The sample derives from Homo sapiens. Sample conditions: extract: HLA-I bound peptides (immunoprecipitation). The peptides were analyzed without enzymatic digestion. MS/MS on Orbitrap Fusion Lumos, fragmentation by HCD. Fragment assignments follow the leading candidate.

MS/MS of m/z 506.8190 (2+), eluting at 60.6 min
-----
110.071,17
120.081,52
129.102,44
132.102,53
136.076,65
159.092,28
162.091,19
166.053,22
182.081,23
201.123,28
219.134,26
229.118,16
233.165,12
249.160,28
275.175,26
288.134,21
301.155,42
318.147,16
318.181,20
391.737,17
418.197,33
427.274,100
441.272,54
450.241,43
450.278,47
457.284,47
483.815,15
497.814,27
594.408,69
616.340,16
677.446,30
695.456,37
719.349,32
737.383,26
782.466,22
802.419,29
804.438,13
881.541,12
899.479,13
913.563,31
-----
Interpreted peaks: 132.102 -> y1; 159.092 -> imm W; 318.181 -> y2; 441.272 -> b7(2+); 457.284 -> y7(2+); 497.814 -> precursor-H2O(2+); 594.408 -> b5; 677.446 -> b6-H2O; 695.456 -> b6; 782.466 -> int PRLKTW; 881.541 -> b7; 913.563 -> y7
Suggested sequence: VPRLKTWL
Confidence: 99%
Monoisotopic mass: 1011.6229 Da
Share of listed intensity explained: 34%
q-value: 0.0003
Residues the ladder does not order: P2-K5